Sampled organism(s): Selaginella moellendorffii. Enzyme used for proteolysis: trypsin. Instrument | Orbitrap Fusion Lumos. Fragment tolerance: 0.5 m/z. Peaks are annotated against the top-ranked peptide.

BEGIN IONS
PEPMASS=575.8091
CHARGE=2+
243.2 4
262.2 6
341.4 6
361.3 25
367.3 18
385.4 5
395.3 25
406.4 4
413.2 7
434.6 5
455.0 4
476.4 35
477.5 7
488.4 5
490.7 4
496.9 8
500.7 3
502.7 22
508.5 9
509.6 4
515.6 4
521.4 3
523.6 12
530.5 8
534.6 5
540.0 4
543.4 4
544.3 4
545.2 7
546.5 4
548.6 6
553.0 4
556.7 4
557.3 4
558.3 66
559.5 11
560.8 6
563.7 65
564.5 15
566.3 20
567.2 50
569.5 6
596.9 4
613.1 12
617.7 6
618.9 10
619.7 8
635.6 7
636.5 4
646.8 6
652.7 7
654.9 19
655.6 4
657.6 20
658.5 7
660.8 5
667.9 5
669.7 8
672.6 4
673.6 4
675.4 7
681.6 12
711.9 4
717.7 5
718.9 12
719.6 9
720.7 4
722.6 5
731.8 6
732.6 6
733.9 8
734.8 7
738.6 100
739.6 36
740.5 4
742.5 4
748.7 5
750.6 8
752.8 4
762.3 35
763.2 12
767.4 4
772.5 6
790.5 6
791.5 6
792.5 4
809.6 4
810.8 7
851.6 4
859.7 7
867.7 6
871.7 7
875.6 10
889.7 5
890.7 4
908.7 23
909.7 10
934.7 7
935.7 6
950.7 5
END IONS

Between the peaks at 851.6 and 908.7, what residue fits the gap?
The spacing comes out at 57.1. That corresponds to glycine (G), residue mass 57.0.

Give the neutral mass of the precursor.
1149.604 Da, the result of (m/z minus 1.00728) times 2.

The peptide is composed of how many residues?
It contains 10 residues.

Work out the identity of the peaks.
* 262.2 = y2 +SR
* 361.3 = y3 +V
* 476.4 = y4 +D
* 738.6 = y6 +YV
* 851.6 = y7 +L
* 908.7 = y8 +G
* 675.4 = b6
* 790.5 = b7 +D
* 889.7 = b8 +V
* 502.7 = y9-18^2+
* 395.3 = b4-18
* 657.6 = b6-18
* 772.5 = b7-18
* 871.7 = b8-18
* 385.4 = a4
* 567.2 = precursor-18^2+
* 477.5 = y4 isotope
* 658.5 = b6-18 isotope
* 739.6 = y6 isotope
* 909.7 = y8 isotope

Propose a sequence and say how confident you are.
* ELGLYVDVSR 0.99

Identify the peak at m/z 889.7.
Assignment for m/z 889.7: b8, i.e. the first 8 residues (ELGLYVDV), charge 1+.